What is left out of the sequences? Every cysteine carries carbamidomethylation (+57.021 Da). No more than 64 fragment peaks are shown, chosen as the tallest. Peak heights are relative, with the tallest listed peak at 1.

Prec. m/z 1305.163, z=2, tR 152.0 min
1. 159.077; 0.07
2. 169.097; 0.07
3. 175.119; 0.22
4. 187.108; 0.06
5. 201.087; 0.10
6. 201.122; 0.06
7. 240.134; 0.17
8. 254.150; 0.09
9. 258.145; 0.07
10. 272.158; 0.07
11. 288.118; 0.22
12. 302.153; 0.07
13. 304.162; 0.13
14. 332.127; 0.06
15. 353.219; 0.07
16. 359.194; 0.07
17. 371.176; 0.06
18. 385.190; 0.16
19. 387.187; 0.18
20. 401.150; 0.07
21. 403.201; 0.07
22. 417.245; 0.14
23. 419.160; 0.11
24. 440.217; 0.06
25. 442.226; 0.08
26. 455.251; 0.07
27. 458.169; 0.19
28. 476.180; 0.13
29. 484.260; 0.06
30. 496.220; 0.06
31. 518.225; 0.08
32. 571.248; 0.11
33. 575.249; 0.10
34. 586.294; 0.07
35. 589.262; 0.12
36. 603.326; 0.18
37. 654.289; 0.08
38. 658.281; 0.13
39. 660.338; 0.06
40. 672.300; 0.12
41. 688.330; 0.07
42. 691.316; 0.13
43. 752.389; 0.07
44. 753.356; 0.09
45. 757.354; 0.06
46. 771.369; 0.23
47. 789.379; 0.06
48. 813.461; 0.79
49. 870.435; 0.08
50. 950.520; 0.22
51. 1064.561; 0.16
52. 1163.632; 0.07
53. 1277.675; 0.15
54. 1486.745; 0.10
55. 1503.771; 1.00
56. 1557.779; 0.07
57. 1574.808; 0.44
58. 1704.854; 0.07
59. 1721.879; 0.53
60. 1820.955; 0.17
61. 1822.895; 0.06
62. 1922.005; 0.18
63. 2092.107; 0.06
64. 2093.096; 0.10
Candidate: VSAEMGLTVFAPENVNHPLWIER
ID confidence: 0.99
Alternatives: none
Formula: C118H181N31O34S | Intensity explained: 81% | Bonds covered: 19 of 22 | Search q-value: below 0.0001 | Source protein: Bifunctional polymyxin resistance protein ArnA (arnA, B4ETL7) | Position in protein: 48-70 | Taxon: Proteus mirabilis | Observed mass: 2608.311 Da | Order not shown by the fragments: V1-S2, P12-E13, P18-L19
Assigned peaks: 175.119 [y1] | 304.162 [y2] | 417.245 [y3] | 603.326 [y4] | 813.461 [y6] | 950.520 [y7] | 1064.561 [y8] | 1163.632 [y9] | 1277.675 [y10] | 1503.771 [y12] | 752.389 [y12 2+] | 1574.808 [y13] | 1721.879 [y14] | 1820.955 [y15] | 1922.005 [y16] | 2092.107 [y18] | 187.108 [b2] | 258.145 [b3] | 387.187 [b4] | 518.225 [b5] | 575.249 [b6] | 688.330 [b7] | 789.379 [b8] | 586.294 [y4-NH3] | 1486.745 [y12-NH3] | 1557.779 [y13-NH3] | 1704.854 [y14-NH3] | 169.097 [b2-H2O] | 240.134 [b3-H2O] | 771.369 [b8-H2O] | 870.435 [b9-H2O] | 359.194 [a4] | 660.338 [a7] | 159.077 [internal SA] | 201.087 [internal AE] | 201.122 [internal TV] | 254.150 [internal GLT-H2O] | 272.158 [internal GLT] | 288.118 [internal SAE] | 302.153 [internal MGL] | 332.127 [internal AEM] | 403.201 [internal MGLT] | 419.160 [internal SAEM] | 440.217 [internal PENV] | 691.316 [internal PENVNH] | 2093.096 [y18 isotope]

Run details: Species listed for the study: Candida albicans and Proteus mirabilis HI4320. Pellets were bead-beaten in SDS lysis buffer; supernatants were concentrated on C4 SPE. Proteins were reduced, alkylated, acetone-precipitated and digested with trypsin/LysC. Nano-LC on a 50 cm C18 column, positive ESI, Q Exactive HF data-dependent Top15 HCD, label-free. Recorded for this sample: strain: HI4320; medium: KBM cell culture medium; treatment: none (unconditioned medium); time: 5 h. enzyme=trypsin. The spectra were recorded on Q Exactive HF.